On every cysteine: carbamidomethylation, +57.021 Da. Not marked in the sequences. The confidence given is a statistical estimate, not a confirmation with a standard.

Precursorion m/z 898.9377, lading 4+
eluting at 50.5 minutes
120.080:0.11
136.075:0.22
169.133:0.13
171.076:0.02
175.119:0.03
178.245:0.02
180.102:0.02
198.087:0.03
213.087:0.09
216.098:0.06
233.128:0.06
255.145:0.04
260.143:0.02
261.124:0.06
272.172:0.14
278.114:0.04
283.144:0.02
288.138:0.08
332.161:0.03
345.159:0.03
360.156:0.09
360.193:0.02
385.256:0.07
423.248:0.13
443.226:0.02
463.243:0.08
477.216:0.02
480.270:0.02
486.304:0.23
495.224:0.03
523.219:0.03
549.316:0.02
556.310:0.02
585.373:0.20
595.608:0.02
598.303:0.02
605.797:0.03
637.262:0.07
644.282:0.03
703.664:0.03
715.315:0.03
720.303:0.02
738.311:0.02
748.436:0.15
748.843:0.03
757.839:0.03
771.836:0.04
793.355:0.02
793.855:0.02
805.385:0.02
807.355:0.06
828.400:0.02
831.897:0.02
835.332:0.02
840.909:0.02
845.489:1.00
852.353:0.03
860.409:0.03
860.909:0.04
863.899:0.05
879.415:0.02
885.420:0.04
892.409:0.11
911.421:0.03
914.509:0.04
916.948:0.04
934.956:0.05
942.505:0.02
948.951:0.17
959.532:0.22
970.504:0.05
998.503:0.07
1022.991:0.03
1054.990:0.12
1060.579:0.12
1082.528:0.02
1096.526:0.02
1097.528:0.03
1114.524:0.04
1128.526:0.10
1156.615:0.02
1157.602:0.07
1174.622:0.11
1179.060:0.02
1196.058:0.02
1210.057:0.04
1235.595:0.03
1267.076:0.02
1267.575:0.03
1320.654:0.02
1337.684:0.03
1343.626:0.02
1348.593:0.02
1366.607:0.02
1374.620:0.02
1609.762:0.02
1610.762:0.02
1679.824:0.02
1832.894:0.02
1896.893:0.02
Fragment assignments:
175.119	y1
272.172	y2
385.256	y3
486.304	y4
585.373	y5
748.436	y6
845.489	y7
423.248	y7 2+
959.532	y8
480.270	y8 2+
1060.579	y9
1174.622	y10
1337.684	y11
288.138	b2
345.159	b3
1348.593	b11
771.836	b13 2+
807.355	b14 2+
863.899	b15 2+
892.409	b16 2+
1896.893	b17
948.951	b17 2+
1054.990	b19 2+
703.664	b19 3+
1128.526	b20 2+
1210.057	b21 2+
1267.076	b22 2+
1374.620	b24 2+
255.145	y2-NH3
942.505	y8-NH3
1156.615	y10-H2O
1157.602	y10-NH3
1320.654	y11-NH3
598.303	b6-CH4SO
1832.894	b17-CH4SO
260.143	a2
198.087	NT-H2O internal
213.087	PD internal
216.098	NT internal
233.128	PY-CO internal
261.124	PY internal
278.114	YN internal
360.156	PDF internal
360.193	PYV internal
523.219	PDFY internal
637.262	PDFYN internal
738.311	PDFYNT internal
120.080	Imm-F
136.075	Imm-Y
1267.575	b22 2+ M+1
Best match: [Carbamyl]-LMGM[Oxidation]GIFCHELGHALGLPDFYNTNPYVTLPR
Match confidence: favoured
Observed mass: 3591.722 Da

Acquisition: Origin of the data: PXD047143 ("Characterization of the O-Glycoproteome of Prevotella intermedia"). The material is from Prevotella intermedia ATCC 25611 = DSM 20706. Recorded for this sample: strain: ATCC 25611. The enzyme used for digestion was trypsin. The instrument in this experiment was Orbitrap Fusion Lumos.